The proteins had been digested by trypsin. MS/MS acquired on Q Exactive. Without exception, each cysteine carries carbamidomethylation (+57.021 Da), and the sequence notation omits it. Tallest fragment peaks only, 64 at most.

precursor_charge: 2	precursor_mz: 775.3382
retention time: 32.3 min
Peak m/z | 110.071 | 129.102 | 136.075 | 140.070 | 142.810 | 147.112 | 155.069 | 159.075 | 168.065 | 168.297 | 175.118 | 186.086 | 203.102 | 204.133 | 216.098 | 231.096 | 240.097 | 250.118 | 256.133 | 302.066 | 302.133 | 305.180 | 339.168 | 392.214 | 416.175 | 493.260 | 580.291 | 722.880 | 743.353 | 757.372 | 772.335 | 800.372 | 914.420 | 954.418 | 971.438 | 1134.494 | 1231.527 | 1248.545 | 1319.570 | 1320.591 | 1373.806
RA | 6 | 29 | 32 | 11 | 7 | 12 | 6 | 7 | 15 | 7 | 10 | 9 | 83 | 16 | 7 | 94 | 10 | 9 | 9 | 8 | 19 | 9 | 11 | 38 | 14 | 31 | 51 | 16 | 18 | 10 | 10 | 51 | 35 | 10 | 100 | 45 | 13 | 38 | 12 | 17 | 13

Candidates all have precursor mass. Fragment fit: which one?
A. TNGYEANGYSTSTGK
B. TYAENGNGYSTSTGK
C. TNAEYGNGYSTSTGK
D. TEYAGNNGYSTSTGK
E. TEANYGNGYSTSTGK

Select E (TEANYGNGYSTSTGK). The counts of b and y ions that match are 10 for A, 10 for B, 13 for C, 11 for D and 16 for E.

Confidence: 99%
Annotation:
ion	m/z
y1-H2O+	129.102
imm. Y	136.075
y1+	147.112
internal-TG	159.075
internal-AN	186.086
a2+	203.102
y2+	204.133
b2+	231.096
b3+	302.133
y3+	305.180
y4+	392.214
b4+	416.175
y5+	493.260
y6+	580.291
y7+	743.353
y8+	800.372
y9+	914.420
y10-NH3+	954.418
y10+	971.438
y11+	1134.494
y12-NH3+	1231.527
y12+	1248.545
y13+	1319.570